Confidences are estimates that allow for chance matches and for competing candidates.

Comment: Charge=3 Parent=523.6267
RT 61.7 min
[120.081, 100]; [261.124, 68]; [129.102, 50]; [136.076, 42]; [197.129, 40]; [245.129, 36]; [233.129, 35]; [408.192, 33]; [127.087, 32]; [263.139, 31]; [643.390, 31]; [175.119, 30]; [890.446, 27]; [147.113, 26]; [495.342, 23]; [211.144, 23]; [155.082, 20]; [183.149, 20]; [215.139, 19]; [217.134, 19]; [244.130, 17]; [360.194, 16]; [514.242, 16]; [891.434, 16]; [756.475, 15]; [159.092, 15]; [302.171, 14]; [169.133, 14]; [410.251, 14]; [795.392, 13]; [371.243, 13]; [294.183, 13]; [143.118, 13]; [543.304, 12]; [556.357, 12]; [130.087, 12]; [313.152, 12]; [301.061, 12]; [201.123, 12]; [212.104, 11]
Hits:
#1 QLELEAELSGKPVR | very likely
Modifications: none
Explained intensity: 13%
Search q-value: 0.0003
Residues the ladder does not order: Q1-L4, E5-E7, G10-K11, P12-V13
Fragment annotation:
* 175.119 = y1
* 371.243 = y3
* 543.304 = y10(2+)
* 556.357 = y5
* 643.390 = y6
* 756.475 = y7
* 795.392 = b7-H2O

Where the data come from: The sample is from Sporothrix sp. Proteins were subjected to digestion with trypsin. Which instrument and fragmentation? Orbitrap Exploris 480 and HCD.